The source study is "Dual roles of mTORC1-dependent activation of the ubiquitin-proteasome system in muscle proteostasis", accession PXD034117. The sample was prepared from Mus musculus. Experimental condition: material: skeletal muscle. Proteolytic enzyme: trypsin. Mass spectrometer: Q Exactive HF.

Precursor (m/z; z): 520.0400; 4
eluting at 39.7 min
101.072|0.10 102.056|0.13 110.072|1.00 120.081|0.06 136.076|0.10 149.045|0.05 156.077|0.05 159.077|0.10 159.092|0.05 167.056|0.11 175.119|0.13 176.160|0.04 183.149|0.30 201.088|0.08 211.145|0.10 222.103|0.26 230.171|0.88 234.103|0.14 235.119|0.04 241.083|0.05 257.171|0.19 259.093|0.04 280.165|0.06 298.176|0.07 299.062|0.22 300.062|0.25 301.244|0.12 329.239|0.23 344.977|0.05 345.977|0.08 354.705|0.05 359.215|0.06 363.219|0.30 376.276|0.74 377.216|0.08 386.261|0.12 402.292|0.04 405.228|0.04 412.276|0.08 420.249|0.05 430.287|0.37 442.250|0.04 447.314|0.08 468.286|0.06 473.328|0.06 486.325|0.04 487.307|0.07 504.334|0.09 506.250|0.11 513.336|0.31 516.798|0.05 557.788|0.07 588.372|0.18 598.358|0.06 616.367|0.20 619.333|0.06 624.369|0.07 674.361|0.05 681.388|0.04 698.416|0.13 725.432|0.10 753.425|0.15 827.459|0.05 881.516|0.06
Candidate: (tmt)-VTWHPLSAEEGQHK(tmt) (99%)
Elemental formula: C88[13C]8H147N23[15N]2O26
Mass error: +7.2 ppm
Matched intensity: 69%
Protein: Collagen alpha-1(XIV) chain (Col14a1, Q80X19)
Order taken from the database: P5-L6, S7-E9, G11-Q12
Peak identities: 110.072 imm(H), 230.171 whole tag, 376.276 y1, 430.287 b2, 513.336 y2, 183.149 int. PL-CO, 329.239 b1, 616.367 b3, 257.171 y2^2, 588.372 a3, 753.425 b4, 102.056 imm(E), 698.416 y4, 301.244 a1, 101.072 imm(Q), 211.145 int. PL, 159.077 int. SA, 725.432 a4, 412.276 b2-H2O, 201.088 int. AE, 377.216 b4^2, 298.176 int. PLS, 624.369 y3-NH3, 557.788 y8^2, 280.165 int. PLS-H2O, 598.358 b3-H2O, 241.083 int. EE-H2O, 159.092 imm(W), 827.459 y5, 516.798 b7-H2O^2, 405.228 y5-H2O^2, 402.292 a2, 235.119 int. HP, 681.388 y4-NH3, 259.093 int. EE